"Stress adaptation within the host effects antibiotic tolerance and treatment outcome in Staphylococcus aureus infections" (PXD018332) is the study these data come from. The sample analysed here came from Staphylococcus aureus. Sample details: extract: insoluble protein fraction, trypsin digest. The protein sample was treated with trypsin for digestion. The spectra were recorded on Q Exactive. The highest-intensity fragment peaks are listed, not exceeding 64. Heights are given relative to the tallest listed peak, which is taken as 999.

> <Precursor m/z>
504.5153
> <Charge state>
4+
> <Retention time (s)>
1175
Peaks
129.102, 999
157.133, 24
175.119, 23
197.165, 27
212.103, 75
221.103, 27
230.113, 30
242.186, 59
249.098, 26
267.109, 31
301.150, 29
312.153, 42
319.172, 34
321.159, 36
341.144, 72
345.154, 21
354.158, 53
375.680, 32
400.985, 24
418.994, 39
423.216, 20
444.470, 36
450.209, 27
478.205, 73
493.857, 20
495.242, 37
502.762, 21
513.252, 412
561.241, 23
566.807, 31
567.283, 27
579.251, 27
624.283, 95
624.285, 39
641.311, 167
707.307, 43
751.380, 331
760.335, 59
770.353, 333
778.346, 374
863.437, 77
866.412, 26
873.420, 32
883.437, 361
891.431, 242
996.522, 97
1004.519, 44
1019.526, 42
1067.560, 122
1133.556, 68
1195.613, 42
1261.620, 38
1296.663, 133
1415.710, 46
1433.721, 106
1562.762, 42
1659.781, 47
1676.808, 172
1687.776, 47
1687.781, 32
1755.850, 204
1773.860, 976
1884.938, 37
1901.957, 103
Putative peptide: IKPNEHTQAIIEQHGGSR (prob. 99%)
Modifications: none; Bonds covered: 15 of 17; Precursor neutral mass: 2014.032 Da
Marked peaks: [(175.119, "y1"), (319.172, "y3"), (513.252, "y5"), (641.311, "y6"), (321.159, "y6++"), (770.353, "y7"), (883.437, "y8"), (996.522, "y9"), (1067.560, "y10"), (1195.613, "y11"), (1296.663, "y12"), (1433.721, "y13"), (1562.762, "y14"), (1676.808, "y15"), (1773.860, "y16"), (1901.957, "y17"), (242.186, "b2"), (1019.526, "b9"), (566.807, "b10++"), (495.242, "y5-H2O"), (624.285, "y6-NH3"), (312.153, "y6-H2O++"), (866.412, "y8-NH3"), (1415.710, "y13-H2O"), (1659.781, "y15-NH3"), (1755.850, "y16-H2O"), (1884.938, "y17-NH3"), (212.103, "internal PN"), (230.113, "internal TQ"), (249.098, "internal EH-H2O"), (267.109, "internal EH"), (301.150, "internal TQA"), (341.144, "internal PNE"), (478.205, "internal PNEH"), (579.251, "internal PNEHT"), (707.307, "internal PNEHTQ")]